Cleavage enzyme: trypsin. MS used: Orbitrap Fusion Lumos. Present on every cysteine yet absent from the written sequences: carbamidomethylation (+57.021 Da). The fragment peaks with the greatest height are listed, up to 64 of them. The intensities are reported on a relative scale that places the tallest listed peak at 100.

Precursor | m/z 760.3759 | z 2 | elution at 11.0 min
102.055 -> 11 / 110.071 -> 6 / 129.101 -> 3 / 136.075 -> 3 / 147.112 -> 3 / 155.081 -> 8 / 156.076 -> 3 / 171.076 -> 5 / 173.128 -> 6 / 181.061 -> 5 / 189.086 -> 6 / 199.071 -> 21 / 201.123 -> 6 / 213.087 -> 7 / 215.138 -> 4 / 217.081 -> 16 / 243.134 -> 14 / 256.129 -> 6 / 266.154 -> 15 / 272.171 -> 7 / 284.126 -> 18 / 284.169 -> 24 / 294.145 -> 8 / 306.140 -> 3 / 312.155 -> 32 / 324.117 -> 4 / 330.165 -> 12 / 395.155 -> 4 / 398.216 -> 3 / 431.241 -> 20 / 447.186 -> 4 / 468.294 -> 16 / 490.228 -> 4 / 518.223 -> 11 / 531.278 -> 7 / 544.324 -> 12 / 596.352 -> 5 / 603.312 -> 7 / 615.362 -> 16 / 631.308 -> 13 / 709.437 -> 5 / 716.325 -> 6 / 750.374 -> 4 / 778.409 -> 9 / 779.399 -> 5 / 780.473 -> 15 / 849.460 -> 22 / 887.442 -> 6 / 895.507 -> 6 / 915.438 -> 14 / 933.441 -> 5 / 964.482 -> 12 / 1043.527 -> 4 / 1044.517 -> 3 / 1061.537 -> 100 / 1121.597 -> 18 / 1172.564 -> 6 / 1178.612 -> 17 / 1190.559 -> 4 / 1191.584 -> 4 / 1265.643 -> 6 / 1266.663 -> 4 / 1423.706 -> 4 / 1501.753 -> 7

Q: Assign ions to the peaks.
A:
| m/z | ion |
|---|---|
| 147.112 | y1 |
| 284.169 | y2 |
| 431.241 | y3 |
| 544.324 | y4 |
| 615.362 | y5 |
| 778.409 | y6 |
| 849.460 | y7 |
| 964.482 | y8 |
| 1061.537 | y9 |
| 531.278 | y9(2+) |
| 217.081 | b2 |
| 330.165 | b3 |
| 129.101 | y1-H2O |
| 1043.527 | y9-H2O |
| 1044.517 | y9-NH3 |
| 1172.564 | y10-H2O |
| 199.071 | b2-H2O |
| 312.155 | b3-H2O |
| 102.055 | a1 |
| 189.086 | a2 |
| 173.128 | internal-SL-CO |
| 201.123 | internal-SL |
| 213.087 | internal-PD |
| 215.138 | internal-LE-CO |
| 243.134 | internal-LE |
| 398.216 | internal-LFH |
| 447.186 | internal-PDAY |
| 518.223 | internal-PDAYA |
| 631.308 | internal-PDAYAL |
| 110.071 | immonium H |
| 136.075 | immonium Y |

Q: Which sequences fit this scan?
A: ESLEPDAYALFHK
Match confidence: very high, 99%